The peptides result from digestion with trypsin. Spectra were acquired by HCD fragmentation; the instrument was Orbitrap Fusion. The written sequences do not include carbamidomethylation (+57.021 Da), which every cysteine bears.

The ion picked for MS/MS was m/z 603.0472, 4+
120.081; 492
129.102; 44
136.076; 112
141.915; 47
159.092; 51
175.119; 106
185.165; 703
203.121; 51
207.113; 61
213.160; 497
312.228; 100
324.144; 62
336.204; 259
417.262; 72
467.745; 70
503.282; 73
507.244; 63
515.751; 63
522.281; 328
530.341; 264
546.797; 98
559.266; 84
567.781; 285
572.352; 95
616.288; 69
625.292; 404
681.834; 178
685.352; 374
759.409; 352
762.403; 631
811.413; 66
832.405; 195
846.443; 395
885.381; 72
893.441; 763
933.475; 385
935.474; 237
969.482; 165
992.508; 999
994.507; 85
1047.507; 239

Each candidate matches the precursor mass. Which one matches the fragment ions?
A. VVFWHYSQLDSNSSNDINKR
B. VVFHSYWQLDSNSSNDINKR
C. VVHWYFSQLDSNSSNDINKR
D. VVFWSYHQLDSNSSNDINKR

C, peptide VVHWYFSQLDSNSSNDINKR.

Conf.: confident
Matched peaks: y1+ (175.12), y3+ (417.26), y4+ (530.34), y6+ (759.41), y7+ (846.44), y8+ (933.48), y10++ (567.78), y11++ (625.29), b3+ (336.20), b4+ (522.28), b5+ (685.35), b6+ (832.41), b8+ (1047.51), b11++ (681.83), y10-NH3++ (559.27), y11-H2O++ (616.29), b8-NH3++ (515.75), int. HW (324.14), Imm-F (120.08), Imm-Y (136.08), Imm-W (159.09)
Likely interfering peptide: VIVMSATLDAGK, charge 2, m/z 602.83; its peaks: b2+ (213.16), b3+ (312.23), y5+ (503.28), y8+ (762.40), y9+ (893.44), y10+ (992.51)